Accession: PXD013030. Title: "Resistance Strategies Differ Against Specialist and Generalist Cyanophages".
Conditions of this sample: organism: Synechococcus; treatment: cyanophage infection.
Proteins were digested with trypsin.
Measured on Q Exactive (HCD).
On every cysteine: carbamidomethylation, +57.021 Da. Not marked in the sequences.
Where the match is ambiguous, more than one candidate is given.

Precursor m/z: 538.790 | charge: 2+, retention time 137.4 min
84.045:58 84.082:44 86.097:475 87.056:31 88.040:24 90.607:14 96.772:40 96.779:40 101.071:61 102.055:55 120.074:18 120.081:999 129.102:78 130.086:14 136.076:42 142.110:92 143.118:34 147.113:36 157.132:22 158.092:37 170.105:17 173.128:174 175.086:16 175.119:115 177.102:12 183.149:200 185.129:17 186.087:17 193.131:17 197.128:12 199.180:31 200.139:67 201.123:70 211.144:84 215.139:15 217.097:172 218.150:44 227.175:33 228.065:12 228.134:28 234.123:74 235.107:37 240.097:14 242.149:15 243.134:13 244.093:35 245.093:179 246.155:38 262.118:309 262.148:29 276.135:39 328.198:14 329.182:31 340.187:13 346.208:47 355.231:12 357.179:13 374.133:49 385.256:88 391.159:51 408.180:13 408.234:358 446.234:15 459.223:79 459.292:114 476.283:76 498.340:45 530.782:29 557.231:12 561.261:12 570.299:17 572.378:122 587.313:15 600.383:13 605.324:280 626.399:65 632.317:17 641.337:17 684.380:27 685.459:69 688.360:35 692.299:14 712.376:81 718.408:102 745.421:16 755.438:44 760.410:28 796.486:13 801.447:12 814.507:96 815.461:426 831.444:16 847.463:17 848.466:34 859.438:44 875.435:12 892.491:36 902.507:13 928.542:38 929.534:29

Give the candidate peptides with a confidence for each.
FNPIETISR
Match confidence: very high
Other contenders: n/a

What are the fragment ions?
84.045  Imm-E-18
86.097  Imm-L/I
87.056  Imm-N
102.055  Imm-E
120.081  Imm-F
158.092  y1-17
173.128  int(IS-28)
175.119  y1
183.149  int(PI-28)
197.128  int(TI-18)
201.123  int(IS)
211.144  int(PI)
215.139  int(TI)
234.123  a2
243.134  int(IE)
245.093  b2-17
262.118  b2
262.148  y2
340.187  int(PIE)
408.234  y7^2+
476.283  y4
587.313  y5-18
605.324  y5
718.408  y6
815.461  y7

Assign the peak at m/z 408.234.
What appears at m/z 408.234 is y7^2+, namely the last 7 residues (PIETISR), charge 2+.

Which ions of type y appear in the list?
y1, y2, y4, y5, y6 and y7.

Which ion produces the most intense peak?
The peak at m/z 120.081 is Imm-F: the immonium ion of phenylalanine.